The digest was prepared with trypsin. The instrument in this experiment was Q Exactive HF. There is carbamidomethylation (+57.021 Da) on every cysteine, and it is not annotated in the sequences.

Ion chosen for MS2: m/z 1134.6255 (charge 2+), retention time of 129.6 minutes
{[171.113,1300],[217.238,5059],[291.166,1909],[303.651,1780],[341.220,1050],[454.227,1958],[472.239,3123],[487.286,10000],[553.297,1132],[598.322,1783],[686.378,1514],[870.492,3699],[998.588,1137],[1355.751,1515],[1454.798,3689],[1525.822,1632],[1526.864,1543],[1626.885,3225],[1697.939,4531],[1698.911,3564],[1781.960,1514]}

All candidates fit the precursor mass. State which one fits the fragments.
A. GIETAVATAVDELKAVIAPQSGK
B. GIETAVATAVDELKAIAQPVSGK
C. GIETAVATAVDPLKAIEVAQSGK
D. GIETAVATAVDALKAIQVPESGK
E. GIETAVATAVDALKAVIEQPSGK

GIETAVATAVDELKAIAQPVSGK (B).

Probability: 99%
Peak labels:
| m/z | ion |
|---|---|
| 171.113 | b2 |
| 291.166 | y3 |
| 454.227 | b5-H2O |
| 472.239 | b5 |
| 487.286 | y5 |
| 553.297 | b6-H2O |
| 598.322 | y6-NH3 |
| 686.378 | y7 |
| 870.492 | y9 |
| 998.588 | y10 |
| 1355.751 | y13 |
| 1454.798 | y14 |
| 1626.885 | y16 |
| 1697.939 | y17 |
| 1781.960 | b18 |